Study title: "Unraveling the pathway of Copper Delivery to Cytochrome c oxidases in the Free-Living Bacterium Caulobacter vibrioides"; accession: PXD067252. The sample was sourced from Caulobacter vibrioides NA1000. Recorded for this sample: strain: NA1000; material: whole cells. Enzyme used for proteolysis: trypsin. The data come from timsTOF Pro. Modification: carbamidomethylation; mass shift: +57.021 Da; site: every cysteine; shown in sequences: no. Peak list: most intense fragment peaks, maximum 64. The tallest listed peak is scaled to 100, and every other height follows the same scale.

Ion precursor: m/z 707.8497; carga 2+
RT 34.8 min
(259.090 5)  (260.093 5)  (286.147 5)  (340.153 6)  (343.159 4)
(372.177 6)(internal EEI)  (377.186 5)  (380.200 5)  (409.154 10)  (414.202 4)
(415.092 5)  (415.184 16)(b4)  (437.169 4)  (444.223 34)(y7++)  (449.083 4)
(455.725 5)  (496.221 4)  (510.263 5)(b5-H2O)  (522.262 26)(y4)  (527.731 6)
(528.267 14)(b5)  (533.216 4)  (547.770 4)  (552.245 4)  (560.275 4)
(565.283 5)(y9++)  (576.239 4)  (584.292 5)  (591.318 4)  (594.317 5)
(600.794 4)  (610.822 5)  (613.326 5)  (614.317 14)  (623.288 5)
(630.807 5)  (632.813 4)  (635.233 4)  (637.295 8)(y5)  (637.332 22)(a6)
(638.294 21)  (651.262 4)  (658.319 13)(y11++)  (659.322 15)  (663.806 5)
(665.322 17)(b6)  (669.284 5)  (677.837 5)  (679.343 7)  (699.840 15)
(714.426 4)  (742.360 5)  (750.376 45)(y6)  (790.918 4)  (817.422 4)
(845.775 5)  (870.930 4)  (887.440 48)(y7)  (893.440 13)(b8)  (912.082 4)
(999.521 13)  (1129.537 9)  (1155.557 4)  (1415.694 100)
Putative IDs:
1) VGEEIHLDFEAR - very strong, 99%
Modifications: none
Share of listed intensity explained: 41%
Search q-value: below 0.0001
Observed mass: 1413.685 Da